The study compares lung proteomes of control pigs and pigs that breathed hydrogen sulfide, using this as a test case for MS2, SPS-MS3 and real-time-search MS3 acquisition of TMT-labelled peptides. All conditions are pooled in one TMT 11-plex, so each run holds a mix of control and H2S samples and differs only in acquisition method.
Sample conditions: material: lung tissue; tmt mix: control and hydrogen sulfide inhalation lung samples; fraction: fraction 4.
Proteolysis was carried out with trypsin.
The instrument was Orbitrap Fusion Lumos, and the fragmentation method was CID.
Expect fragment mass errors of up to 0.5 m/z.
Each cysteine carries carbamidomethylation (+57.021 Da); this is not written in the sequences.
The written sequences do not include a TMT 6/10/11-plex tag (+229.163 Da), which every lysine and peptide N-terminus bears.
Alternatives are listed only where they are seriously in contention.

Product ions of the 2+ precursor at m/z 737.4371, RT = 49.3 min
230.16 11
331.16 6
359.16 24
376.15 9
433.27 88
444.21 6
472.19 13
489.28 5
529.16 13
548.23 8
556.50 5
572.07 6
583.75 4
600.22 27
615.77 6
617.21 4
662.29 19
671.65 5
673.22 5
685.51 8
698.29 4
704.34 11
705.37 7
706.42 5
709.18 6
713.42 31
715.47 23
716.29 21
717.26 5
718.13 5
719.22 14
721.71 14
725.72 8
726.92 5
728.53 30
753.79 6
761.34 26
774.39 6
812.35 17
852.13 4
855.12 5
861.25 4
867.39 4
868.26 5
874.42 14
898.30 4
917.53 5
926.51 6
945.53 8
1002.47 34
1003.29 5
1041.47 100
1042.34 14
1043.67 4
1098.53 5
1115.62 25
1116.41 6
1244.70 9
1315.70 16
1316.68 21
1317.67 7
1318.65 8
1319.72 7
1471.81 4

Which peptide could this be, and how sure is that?
1) EIGAIVNDGK (prob. 99%)

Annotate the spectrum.
y1 (376.15); y2 (433.27); y3 (548.23); y4 (662.29); y5 (761.34); y6 (874.42); y7 (945.53); y8 (1002.47); y9 (1115.62); b1 (359.16); b2 (472.19); b3 (529.16); b4 (600.22); b5 (713.42); b6 (812.35); b7 (926.51); b8 (1041.47); a1 (331.16); a2 (444.21); parent-H2O^2+ (728.53); y8 iso1 (1003.29); b8 iso1 (1042.34)

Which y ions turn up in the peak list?
y1, y2, y3, y4, y5, y6, y7, y8 and y9.

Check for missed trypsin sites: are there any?
None present.

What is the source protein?
Laminin subunit alpha-3 (LAMA3, F1SBB3), residues 2680 to 2689; the same sequence is also encoded elsewhere (other genes: 21).

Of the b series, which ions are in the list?
b1, b2, b3, b4, b5, b6, b7 and b8.